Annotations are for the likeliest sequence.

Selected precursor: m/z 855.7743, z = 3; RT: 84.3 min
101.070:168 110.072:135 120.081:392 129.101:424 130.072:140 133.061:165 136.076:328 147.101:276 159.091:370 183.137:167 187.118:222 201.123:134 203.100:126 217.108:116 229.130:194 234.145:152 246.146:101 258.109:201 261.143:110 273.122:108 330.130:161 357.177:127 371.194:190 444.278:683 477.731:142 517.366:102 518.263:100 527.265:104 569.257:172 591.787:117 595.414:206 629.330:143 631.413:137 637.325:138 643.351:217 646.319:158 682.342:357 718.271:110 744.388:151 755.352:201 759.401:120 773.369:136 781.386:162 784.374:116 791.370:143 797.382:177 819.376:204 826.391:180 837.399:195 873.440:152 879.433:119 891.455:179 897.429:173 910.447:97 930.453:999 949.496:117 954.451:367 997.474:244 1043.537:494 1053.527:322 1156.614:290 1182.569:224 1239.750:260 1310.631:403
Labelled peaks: [(101.07, "imm(Q)"), (129.10, "y_1-H2O"), (234.15, "y_2"), (273.12, "internal SQG"), (357.18, "internal VEQ"), (371.19, "internal EQI"), (444.28, "y_4"), (569.26, "b_5"), (682.34, "b_6"), (744.39, "y_7"), (873.44, "y_8"), (879.43, "b_8-H2O"), (897.43, "b_8"), (930.45, "y_9"), (954.45, "b_9"), (1043.54, "y_10"), (1053.53, "b_10"), (1156.61, "y_11"), (1182.57, "b_11"), (1310.63, "b_12")]
Potential peptides:
1) DPVEQISQGVEQVILGEDGQPLSK	good, 95%
Modified residues: none; Formula: C110H181N29O41; Precursor error: +1.6 ppm; Backbone bonds with an ion: 14 of 23; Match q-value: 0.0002; Precursor neutral mass: 2564.301 Da

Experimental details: The protease used was trypsin.